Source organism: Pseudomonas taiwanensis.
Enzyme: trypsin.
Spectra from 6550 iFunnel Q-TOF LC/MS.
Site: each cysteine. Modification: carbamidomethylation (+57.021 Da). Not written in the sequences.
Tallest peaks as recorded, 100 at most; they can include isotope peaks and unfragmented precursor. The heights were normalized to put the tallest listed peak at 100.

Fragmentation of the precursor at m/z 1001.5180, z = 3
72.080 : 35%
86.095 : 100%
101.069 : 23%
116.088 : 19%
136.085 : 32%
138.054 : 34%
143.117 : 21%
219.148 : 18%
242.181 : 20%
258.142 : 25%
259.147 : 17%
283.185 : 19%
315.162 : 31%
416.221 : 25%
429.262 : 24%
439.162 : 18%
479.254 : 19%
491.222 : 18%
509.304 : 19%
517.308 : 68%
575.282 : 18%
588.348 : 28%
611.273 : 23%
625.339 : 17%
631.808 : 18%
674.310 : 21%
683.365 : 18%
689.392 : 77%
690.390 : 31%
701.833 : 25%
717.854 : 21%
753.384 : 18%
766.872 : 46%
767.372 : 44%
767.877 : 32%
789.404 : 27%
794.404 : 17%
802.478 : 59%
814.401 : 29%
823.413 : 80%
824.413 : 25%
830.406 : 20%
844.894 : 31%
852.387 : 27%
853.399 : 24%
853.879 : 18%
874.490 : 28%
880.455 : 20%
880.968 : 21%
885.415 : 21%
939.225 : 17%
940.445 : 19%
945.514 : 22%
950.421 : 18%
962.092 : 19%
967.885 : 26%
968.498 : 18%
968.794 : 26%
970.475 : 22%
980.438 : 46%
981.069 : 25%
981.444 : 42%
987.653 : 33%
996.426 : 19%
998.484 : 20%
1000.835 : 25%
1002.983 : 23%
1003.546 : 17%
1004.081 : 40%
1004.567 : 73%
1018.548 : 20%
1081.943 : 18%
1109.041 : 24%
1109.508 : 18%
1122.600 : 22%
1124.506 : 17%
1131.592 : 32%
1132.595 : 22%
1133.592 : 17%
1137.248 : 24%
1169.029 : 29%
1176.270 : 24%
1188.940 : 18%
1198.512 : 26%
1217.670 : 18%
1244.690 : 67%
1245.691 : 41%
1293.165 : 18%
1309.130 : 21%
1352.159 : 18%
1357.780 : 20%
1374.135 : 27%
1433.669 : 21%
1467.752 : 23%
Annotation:
mz,ion
517.308,y5
588.348,y6 +A
689.392,y7 +T
802.478,y8 +I
1131.592,y11 +DDV
1244.690,y12 +I
1357.780,y13 +I
439.162,b4
852.387,b9
980.438,b11 +GA
1433.669,b16
766.872,b17 2+ +V
823.413,b18 2+ +L
1003.546,y20-NH3 2+
814.401,b18-H2O 2+
72.080,Imm-V
86.095,Imm-L/I
690.390,y7 M+1
767.372,b17 2+ M+1
767.877,b17 2+ M+2
981.444,b11 M+1
1132.595,y11 M+1
1133.592,y11 M+2
1245.691,y12 M+1
What it could be:
#1 DHGEGGSLVGAPLAGDVLIIDDVITAGTAIR: 90%
Chemical formula: C130H216N36O45 | Precursor error: -13.3 ppm | Matched intensity: 38% | Bonds covered: 12 of 30 | Source protein: Orotate phosphoribosyltransferase (pyrE, A0ABR6V6C2) | Organism: Pseudomonas taiwanensis | Residues whose order the peaks leave open: D1-E4, G5-V9, G10-A11, P12-D16, D21-V23, G27-R31